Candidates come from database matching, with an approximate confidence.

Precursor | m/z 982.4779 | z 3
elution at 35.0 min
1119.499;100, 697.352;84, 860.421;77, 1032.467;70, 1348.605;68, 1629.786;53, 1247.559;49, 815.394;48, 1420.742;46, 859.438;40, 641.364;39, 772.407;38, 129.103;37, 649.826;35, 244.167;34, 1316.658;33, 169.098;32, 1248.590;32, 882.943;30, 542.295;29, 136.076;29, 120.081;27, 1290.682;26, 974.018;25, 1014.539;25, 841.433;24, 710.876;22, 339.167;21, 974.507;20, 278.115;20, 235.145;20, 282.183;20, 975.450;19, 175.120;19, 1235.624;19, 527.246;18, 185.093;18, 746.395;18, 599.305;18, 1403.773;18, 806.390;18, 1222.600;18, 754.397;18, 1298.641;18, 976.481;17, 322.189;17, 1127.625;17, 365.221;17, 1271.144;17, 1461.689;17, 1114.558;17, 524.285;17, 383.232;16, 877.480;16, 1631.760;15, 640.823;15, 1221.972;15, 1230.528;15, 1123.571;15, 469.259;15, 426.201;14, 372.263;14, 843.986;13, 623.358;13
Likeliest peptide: EANKVVMSPSATTPALTQSGDYPMFFR - very high, 99%
Formula: C130H201N33O41S2 | Matched intensity: 66% | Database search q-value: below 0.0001 | Protein match: High-affinity branched chain amino acid ABC transporter, periplasmic branched chain amino acid-binding protein (DVU_0547, Q72EN0) | Position in protein: 116-142 | Species: Nitratidesulfovibrio vulgaris | Neutral mass: 2944.412 Da
Assigned peaks: 175.120 is y1; 322.189 is y2; 469.259 is y3; 697.352 is y5; 860.421 is y6; 975.450 is y7; 1032.467 is y8; 1119.499 is y9; 1247.559 is y10; 1348.605 is y11; 1461.689 is y12; 1629.786 is y14; 815.394 is y14^2; 542.295 is b5; 641.364 is b6; 772.407 is b7; 859.438 is b8; 1114.558 is b11; 1316.658 is b13; 1230.528 is y10-NH3; 806.390 is y14-H2O^2; 426.201 is b4-NH3; 524.285 is b5-H2O; 623.358 is b6-H2O; 754.397 is b7-H2O; 841.433 is b8-H2O; 599.305 is b12-H2O^2; 1298.641 is b13-H2O; 649.826 is b13-H2O^2; 976.481 is precursor-H2O^3; 169.098 is internal PA; 185.093 is internal SP; 282.183 is internal PAL; 383.232 is internal TPAL; 120.081 is Imm-F; 136.076 is Imm-Y

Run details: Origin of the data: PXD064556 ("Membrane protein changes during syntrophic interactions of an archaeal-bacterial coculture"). Species listed for the study: Nitratidesulfovibrio vulgaris str. Hildenborough and Methanococcus maripaludis S2. Sample details: material: whole cells; medium: CCMA medium, anaerobic, 37 °C; time: stationary phase. Proteins were proteolysed with trypsin. Mass spectrometer Orbitrap Exploris 480, fragmentation HCD.